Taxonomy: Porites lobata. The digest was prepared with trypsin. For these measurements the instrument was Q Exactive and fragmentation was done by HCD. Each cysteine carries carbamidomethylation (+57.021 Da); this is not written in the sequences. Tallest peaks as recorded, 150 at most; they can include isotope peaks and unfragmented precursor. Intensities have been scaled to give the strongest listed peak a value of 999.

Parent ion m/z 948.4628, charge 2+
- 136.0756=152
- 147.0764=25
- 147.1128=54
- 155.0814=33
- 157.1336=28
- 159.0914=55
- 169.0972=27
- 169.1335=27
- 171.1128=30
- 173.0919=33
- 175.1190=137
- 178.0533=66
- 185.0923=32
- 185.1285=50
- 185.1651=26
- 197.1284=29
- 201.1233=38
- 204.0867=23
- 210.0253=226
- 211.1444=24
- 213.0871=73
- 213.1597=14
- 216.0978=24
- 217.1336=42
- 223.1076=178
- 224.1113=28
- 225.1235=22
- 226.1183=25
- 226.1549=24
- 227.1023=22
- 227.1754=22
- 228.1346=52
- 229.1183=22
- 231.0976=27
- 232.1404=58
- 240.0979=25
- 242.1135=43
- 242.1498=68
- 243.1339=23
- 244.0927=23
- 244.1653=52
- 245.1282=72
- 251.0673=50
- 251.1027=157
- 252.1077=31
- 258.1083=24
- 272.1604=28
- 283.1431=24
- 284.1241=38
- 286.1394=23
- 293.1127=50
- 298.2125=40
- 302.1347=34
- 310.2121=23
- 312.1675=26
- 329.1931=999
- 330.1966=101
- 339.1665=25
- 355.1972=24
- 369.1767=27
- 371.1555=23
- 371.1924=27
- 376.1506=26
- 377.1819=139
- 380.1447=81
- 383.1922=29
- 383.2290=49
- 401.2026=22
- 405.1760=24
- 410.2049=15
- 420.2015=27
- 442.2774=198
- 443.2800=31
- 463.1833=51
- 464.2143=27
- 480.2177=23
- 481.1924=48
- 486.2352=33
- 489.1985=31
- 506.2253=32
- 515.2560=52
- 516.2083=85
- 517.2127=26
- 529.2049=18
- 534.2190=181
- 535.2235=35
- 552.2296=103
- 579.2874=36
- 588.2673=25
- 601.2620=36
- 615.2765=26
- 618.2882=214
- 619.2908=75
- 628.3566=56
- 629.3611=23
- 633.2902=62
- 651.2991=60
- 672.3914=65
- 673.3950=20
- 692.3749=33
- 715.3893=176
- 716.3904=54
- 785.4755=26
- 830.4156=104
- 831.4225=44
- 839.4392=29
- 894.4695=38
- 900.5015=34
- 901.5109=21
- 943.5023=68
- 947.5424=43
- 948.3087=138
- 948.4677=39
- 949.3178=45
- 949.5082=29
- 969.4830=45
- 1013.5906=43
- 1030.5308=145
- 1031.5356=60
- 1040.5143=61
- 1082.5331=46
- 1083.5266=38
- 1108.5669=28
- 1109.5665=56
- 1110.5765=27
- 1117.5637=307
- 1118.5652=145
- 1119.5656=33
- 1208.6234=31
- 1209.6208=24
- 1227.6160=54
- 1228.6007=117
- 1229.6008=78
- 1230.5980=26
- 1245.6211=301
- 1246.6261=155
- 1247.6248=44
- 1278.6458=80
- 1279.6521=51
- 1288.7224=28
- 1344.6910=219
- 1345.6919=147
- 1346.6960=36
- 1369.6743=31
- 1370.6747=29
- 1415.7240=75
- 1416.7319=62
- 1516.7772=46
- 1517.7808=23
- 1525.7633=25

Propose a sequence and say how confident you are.
SYETAVQSSLDSWLPGR
Probability: 0.99

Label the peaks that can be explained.
175.1190 = y1, 232.1404 = y2, 329.1931 = y3, 442.2774 = y4, 628.3566 = y5, 715.3893 = y6, 830.4156 = y7, 943.5023 = y8, 1030.5308 = y9, 1117.5637 = y10, 1245.6211 = y11, 1344.6910 = y12, 1415.7240 = y13, 1516.7772 = y14, 251.1027 = b2, 380.1447 = b3, 481.1924 = b4, 552.2296 = b5, 651.2991 = b6, 312.1675 = y3-NH3, 1227.6160 = y11-H2O, 1228.6007 = y11-NH3, 463.1833 = b4-H2O, 534.2190 = b5-H2O, 633.2902 = b6-H2O, 223.1076 = a2, 155.0814 = int. PG, 171.1128 = int. AV, 173.0919 = int. TA, 201.1233 = int. SL, 211.1444 = int. LP, 213.0871 = int. ET-H2O, 216.0978 = int. QS, 228.1346 = int. VQ, 229.1183 = int. LD, 231.0976 = int. ET, 272.1604 = int. TAV, 284.1241 = int. ETA-H2O, 293.1127 = int. YE, 302.1347 = int. ETA, 401.2026 = int. ETAV, 136.0756 = imm(Y), 159.0914 = imm(W), 224.1113 = a2+i, 252.1077 = b2+i, 330.1966 = y3+i, 443.2800 = y4+i, 535.2235 = b5-H2O+i, 629.3611 = y5+i, 716.3904 = y6+i, 831.4225 = y7+i, 1031.5356 = y9+i, 1118.5652 = y10+i, 1119.5656 = y10+2i, 1229.6008 = y11-NH3+i, 1230.5980 = y11-NH3+2i, 1246.6261 = y11+i, 1247.6248 = y11+2i, 1345.6919 = y12+i, 1346.6960 = y12+2i, 1416.7319 = y13+i, 1517.7808 = y14+i

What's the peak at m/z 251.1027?
Ion b2 is the peak at m/z 251.1027: the first 2 residues (SY), charge 1+.

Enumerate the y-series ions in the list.
y1, y2, y3, y4, y5, y6, y7, y8, y9, y10, y11, y12, y13 and y14.

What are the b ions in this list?
b2, b3, b4, b5 and b6.